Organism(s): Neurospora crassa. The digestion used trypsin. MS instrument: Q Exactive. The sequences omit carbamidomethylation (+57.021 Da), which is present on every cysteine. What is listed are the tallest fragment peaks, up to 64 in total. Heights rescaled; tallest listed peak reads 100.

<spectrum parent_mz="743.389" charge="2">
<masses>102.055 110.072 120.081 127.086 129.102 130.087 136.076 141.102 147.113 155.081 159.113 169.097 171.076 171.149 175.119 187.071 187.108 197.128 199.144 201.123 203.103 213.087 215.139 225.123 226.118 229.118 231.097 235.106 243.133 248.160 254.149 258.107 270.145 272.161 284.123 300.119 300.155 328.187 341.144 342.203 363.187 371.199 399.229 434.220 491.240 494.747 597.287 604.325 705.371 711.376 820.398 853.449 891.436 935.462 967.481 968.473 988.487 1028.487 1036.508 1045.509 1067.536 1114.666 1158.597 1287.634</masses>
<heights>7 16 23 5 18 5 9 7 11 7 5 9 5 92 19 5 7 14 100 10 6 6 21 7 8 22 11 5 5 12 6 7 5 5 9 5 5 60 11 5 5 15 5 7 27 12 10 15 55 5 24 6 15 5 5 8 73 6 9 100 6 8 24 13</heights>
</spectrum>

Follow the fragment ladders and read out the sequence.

Since the precursor at m/z 743.389 has charge 2+, its neutral mass is 1484.763 Da.

The y series is read from the C-terminus and starts from water plus a proton (19.018):
y1 175.119: +156.101 = R
y? 434.220: +259.101 = a gap that fits C(+57.02) + V, or M + Q (order open)
y? 491.240: +57.020 = G
y? 604.325: +113.085 = L/I
y? 705.371: +101.046 = T
y? 820.398: +115.027 = D
y? 891.436: +71.038 = A
y? 988.487: +97.051 = P
y? 1045.509: +57.022 = G
y? 1158.597: +113.088 = L/I
y? 1287.634: +129.037 = E
Mass difference, last y ion to MH+: 198.14 = maybe V + V

b series, reading in from the N-terminus, initial value a proton (1.007):
b2 199.144: +198.137 = maybe V + V
b3 328.187: +129.043 = E

Sequence with mass gaps: [198.137 Da]ELGPADTLG[259.101 Da]R. L stands for leucine or isoleucine, which have the same mass.

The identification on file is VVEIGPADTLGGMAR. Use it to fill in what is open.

198.137: VV, 198.137 by calculation
259.101: GMA, 259.099 by calculation
Its calculated mass is 1484.766 Da, and the precursor gives 1484.763.

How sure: almost certain, 99%
Peak labels: 175.119 -> y1, 434.220 -> y4, 491.240 -> y5, 604.325 -> y6, 705.371 -> y7, 820.398 -> y8, 891.436 -> y9, 988.487 -> y10, 494.747 -> y10^2+, 1045.509 -> y11, 1158.597 -> y12, 1287.634 -> y13, 199.144 -> b2, 328.187 -> b3, 1028.487 -> y11-NH3, 171.149 -> a2, 127.086 -> internal GP-CO, 141.102 -> internal PA-CO, 155.081 -> internal GP, 169.097 -> internal PA, 187.071 -> internal AD, 197.128 -> internal TL-H2O, 201.123 -> internal VE-CO, 215.139 -> internal TL, 225.123 -> internal EI-H2O, 226.118 -> internal GPA, 229.118 -> internal VE, 243.133 -> internal EI, 254.149 -> internal TLG-H2O, 272.161 -> internal TLG, 284.123 -> internal PAD, 300.155 -> internal EIG, 341.144 -> internal GPAD, 342.203 -> internal VEI, 102.055 -> imm. E